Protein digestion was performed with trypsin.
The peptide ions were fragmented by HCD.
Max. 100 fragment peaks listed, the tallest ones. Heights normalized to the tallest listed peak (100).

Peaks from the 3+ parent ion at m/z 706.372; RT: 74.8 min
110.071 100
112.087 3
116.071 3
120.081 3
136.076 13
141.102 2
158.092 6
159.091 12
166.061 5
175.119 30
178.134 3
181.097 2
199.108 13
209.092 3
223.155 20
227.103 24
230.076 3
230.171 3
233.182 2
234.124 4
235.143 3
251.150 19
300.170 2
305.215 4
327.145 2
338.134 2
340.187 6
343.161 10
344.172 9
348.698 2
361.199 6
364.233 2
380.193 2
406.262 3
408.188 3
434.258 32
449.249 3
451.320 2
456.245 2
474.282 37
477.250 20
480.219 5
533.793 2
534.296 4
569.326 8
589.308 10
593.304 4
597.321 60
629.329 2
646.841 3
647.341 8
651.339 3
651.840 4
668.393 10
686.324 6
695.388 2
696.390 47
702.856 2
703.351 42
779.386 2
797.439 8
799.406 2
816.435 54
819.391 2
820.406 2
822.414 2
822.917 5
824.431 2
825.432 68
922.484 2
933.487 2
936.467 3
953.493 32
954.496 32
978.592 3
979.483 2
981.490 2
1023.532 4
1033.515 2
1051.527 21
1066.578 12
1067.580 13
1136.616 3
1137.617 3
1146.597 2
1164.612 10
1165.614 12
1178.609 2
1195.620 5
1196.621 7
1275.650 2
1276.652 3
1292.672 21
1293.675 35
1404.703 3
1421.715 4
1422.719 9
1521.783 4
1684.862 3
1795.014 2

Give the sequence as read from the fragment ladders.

For precursor m/z 706.372 and charge 3+: neutral mass 2116.094 Da.

Reading from the C-terminal end, the y series starts at water plus a proton (19.018):
y1 175.119: +156.101 = R
y2 361.199: +186.080 = W
y3 474.282: +113.083 = L/I
y4 589.308: +115.026 = D
y5 703.351: +114.043 = N
y6 816.435: +113.084 = L/I
y7 953.493: +137.058 = H
y8 1066.578: +113.085 = L/I
y9 1195.620: +129.042 = E
y10 1292.672: +97.052 = P
y11 1421.715: +129.043 = E
The last y ion falls 695.39 short of MH+, which corresponds to unidentified residues

Take a proton (1.007) as the start and read the b series from the N-terminus:
b1 434.258: +433.251 = E with the terminal +304.21
b2 597.321: +163.063 = Y
b3 696.390: +99.069 = V
b4 825.432: +129.042 = E
b5 922.484: +97.052 = P
b6 1051.527: +129.043 = E
b7 1164.612: +113.085 = L/I

Matched to [TMTpro]-EYVEPELHINDLWR, 2116.091 Da calc. The ladders do not distinguish L from I.

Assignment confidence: 99%
Peak labels: y1 at 175.119, y2 at 361.199, y3 at 474.282, y4 at 589.308, y5 at 703.351, y6 at 816.435, y7 at 953.493, y7++ at 477.250, y8 at 1066.578, y8++ at 533.793, y9 at 1195.620, y10 at 1292.672, y10++ at 646.841, y11 at 1421.715, b1 at 434.258, b2 at 597.321, b3 at 696.390, b4 at 825.432, b5 at 922.484, b6 at 1051.527, b7 at 1164.612, b8++ at 651.339, b11++ at 822.414, y1-NH3 at 158.092, y2-NH3 at 344.172, y5-NH3 at 686.324, y6-NH3 at 799.406, y7-NH3 at 936.467, y10-NH3 at 1275.650, b6-H2O at 1033.515, b7-H2O at 1146.597, a1 at 406.262, a2 at 569.326, a3 at 668.393, a4 at 797.439, a6 at 1023.532, a7 at 1136.616, internal EP-CO at 199.108, internal EP-H2O at 209.092, internal LH-CO at 223.155, internal EP at 227.103, internal ND at 230.076, internal LH at 251.150, internal LW at 300.170, internal PEL at 340.187, internal IND at 343.161, internal LHI at 364.233, internal ELH at 380.193, internal INDL at 456.245, internal HIND at 480.219, imm H at 110.071, imm R-NH3 at 112.087, imm Y at 136.076, imm W at 159.091, intact tag at 305.215, b8++ iso1 at 651.840, y7 iso1 at 954.496, y8 iso1 at 1067.580, a7 iso1 at 1137.617, b7 iso1 at 1165.614, y9 iso1 at 1196.621, y10-NH3 iso1 at 1276.652